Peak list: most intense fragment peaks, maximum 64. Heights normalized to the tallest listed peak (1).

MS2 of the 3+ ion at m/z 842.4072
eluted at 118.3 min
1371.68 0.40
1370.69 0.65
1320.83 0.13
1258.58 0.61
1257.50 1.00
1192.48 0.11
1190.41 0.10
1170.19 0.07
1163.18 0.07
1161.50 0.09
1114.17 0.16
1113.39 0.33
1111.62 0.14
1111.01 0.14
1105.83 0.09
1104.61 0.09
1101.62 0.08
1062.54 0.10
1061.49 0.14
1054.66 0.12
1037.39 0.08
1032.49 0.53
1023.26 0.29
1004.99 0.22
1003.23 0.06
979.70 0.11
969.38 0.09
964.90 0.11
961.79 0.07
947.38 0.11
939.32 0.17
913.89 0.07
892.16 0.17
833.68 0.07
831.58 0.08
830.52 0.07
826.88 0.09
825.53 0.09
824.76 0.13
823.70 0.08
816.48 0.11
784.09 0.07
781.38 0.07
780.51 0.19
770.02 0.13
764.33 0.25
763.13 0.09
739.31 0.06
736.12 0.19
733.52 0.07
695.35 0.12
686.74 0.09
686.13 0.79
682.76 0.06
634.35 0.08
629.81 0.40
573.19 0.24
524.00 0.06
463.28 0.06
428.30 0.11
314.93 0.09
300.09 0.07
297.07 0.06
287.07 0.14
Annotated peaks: 816.48 y8, 947.38 y9, 695.35 y13(2+), 939.32 y17(2+), 1032.49 y19(2+), 1113.39 y20(2+), 1170.19 y21(2+), 780.51 y21(3+), 300.09 b3, 463.28 b4, 764.33 b7, 733.52 b13(2+), 969.38 b17(2+), 1004.99 b18(2+), 1054.66 b19(2+), 1111.01 b20(2+), 1190.41 b22(2+), 1104.61 y20-18(2+)
Leading candidate: DALYGEDTDRPMTLMDLAVIGTK
Estimated probability: 98%
Elemental formula: C108H177N27O38S2
Precursor mass error: -7.6 ppm
Share of listed intensity explained: 26%
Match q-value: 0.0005
Organism: Eubacterium maltosivorans
Measured neutral mass: 2524.200 Da

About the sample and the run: The material is from Eubacterium maltosivorans. Conditions of this sample: material: cells; time: late exponential phase. The proteins had been digested by trypsin. Data were collected with CID fragmentation on LTQ Orbitrap. The fragment scans are low resolution (about ±0.5 m/z).